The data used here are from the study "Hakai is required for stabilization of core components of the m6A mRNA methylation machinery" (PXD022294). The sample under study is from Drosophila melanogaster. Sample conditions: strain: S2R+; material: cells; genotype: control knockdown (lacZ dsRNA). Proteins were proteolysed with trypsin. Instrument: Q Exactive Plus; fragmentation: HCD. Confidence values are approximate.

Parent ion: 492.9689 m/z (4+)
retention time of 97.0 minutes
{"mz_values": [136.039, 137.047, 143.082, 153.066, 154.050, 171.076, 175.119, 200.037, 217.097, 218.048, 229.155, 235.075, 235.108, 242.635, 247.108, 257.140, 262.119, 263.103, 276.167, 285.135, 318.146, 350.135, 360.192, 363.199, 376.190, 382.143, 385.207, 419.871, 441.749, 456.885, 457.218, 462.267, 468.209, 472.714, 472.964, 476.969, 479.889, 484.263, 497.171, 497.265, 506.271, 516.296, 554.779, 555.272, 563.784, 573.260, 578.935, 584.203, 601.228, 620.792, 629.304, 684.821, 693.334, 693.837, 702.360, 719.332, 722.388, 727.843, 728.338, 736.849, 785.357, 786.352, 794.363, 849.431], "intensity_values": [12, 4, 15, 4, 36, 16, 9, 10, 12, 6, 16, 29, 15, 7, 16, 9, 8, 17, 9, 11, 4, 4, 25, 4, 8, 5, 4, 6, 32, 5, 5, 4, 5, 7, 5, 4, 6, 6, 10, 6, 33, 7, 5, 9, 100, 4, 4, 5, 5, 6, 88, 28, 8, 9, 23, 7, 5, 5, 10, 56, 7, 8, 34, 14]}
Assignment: SM[+15.9949]FDSQMDELREAHTR
P(correct): 99%
Elemental formula: C79H125N25O30S2 | Matched intensity: 68% | Cleavages seen: 12 of 15 | From protein: Kinesin heavy chain (Khc, P17210) | Species: Drosophila melanogaster | Stretches of unproven order: S1-M2, R11-E12, A13-H14
Peak identities: y1 (175.12) | y2 (276.17) | y4 (484.26) | y4²⁺ (242.64) | y6²⁺ (385.21) | y6³⁺ (257.14) | y7²⁺ (441.75) | y8²⁺ (506.27) | y9²⁺ (563.78) | y9³⁺ (376.19) | y10²⁺ (629.30) | y10³⁺ (419.87) | y11²⁺ (693.33) | y12²⁺ (736.85) | y13²⁺ (794.36) | y14³⁺ (578.94) | b2 (235.08) | b3 (382.14) | b4 (497.17) | b5 (584.20) | y8-H2O²⁺ (497.27) | y9-H2O²⁺ (554.78) | y9-NH3²⁺ (555.27) | y10-NH3²⁺ (620.79) | y11-NH3²⁺ (684.82) | y12-H2O²⁺ (727.84) | y12-NH3²⁺ (728.34) | y13-H2O²⁺ (785.36) | b2-CH4SO (171.08) | b3-CH4SO (318.15) | prec-CH4SO⁴⁺ (476.97) | FD-CO internal (235.11) | FD internal (263.10) | FDS internal (350.14) | y11²⁺ M+1 (693.84)